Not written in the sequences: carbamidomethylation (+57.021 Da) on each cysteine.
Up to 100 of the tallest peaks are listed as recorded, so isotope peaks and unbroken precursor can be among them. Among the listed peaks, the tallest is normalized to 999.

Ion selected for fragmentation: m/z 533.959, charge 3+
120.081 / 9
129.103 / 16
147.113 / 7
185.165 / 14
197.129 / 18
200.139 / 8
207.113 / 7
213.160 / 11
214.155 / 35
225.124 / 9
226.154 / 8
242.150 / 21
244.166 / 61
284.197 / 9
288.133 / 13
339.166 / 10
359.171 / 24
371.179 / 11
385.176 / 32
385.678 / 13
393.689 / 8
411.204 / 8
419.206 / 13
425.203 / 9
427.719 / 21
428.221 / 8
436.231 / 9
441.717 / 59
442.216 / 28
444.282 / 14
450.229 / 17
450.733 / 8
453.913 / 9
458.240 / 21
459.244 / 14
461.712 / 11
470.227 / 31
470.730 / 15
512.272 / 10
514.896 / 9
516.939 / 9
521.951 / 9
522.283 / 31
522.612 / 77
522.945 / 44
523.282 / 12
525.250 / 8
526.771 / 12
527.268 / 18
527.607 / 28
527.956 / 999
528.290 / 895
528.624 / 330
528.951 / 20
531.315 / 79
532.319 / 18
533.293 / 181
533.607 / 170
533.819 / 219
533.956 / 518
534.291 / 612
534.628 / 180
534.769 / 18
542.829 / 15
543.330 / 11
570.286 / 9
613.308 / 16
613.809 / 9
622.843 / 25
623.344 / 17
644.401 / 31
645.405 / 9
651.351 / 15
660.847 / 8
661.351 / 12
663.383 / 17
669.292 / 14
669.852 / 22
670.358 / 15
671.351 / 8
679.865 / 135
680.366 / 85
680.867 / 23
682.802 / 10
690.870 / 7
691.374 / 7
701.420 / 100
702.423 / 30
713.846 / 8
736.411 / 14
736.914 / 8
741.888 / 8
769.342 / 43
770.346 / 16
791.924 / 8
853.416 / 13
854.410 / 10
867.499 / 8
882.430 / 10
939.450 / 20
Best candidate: QINCRNLGLSSIPK
Match confidence: 99%
PTMs: only the fixed ones
Explained intensity: 57%
Backbone bonds with an ion: 11 of 13
Observed mass: 1598.855 Da
Annotation:
mz,ion
147.113,y1
244.166,y2
444.282,y4
531.315,y5
644.401,y6
701.420,y7
542.829,y10 2+
622.843,y11 2+
679.865,y12 2+
736.411,y13 2+
242.150,b2
393.689,b6 2+
450.229,b7 2+
129.103,y1-H2O
226.154,y2-H2O
671.351,y12-NH3 2+
225.124,b2-NH3
339.166,b3-NH3
769.342,b6-NH3
385.176,b6-NH3 2+
882.430,b7-NH3
441.717,b7-NH3 2+
939.450,b8-NH3
470.227,b8-NH3 2+
526.771,b9-NH3 2+
570.286,b10-NH3 2+
613.308,b11-H2O 2+
669.852,b12-H2O 2+
214.155,a2
527.956,parent-H2O 3+
284.197,LGL internal
385.678,b6-NH3 2+ iso1
442.216,b7-NH3 2+ iso1
450.733,b7 2+ iso1
470.730,b8-NH3 2+ iso1
528.290,parent-H2O 3+ iso1
528.624,parent-H2O 3+ iso2
532.319,y5 iso1
543.330,y10 2+ iso1
613.809,b11-H2O 2+ iso1
623.344,y11 2+ iso1
645.405,y6 iso1
670.358,b12-H2O 2+ iso1
680.366,y12 2+ iso1
680.867,y12 2+ iso2
702.423,y7 iso1
736.914,y13 2+ iso1
770.346,b6-NH3 iso1

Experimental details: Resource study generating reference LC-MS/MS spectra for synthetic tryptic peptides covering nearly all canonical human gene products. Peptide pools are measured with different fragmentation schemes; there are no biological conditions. The method of fragmentation was HCD. Origin: chemical peptide synthesis.